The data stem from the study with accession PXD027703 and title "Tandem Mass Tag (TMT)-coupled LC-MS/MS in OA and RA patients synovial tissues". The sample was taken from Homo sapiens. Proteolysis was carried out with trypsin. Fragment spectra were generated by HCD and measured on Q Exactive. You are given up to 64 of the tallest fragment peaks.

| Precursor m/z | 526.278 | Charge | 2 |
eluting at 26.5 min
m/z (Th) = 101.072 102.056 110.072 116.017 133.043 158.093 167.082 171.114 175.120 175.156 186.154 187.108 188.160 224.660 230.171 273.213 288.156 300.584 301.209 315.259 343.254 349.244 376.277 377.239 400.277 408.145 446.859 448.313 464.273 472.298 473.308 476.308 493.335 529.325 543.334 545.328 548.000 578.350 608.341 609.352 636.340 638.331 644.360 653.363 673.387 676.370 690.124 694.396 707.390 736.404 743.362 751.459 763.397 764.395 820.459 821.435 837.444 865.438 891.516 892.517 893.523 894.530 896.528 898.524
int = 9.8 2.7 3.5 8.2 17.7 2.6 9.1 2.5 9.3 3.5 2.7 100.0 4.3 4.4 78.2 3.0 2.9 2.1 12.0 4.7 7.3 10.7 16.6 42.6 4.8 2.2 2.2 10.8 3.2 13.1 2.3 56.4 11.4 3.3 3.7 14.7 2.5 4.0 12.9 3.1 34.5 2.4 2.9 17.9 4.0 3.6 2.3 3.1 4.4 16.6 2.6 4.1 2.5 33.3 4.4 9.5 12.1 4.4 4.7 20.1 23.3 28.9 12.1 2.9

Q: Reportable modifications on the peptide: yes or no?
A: Yes. What should be reported: a TMT 6/10/11-plex tag on the N-terminus and carbamidomethylation on C3.

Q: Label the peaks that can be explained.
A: {"187.108": "y2", "288.156": "y3", "377.239": "b1", "476.308": "b2", "636.340": "b3", "764.395": "b4", "865.438": "b5", "349.244": "a1", "448.313": "a2", "608.341": "a3", "736.404": "a4", "101.072": "Q immonium", "133.043": "C(cam) immonium", "230.171": "cleaved tag"}

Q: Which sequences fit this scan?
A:
* (tmt)-FVC(cam)QTPA [0.90]

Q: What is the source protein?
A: Collagen alpha-1(XIV) chain (COL14A1, Q05707), residues 149 to 155.

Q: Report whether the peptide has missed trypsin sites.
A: The peptide contains none.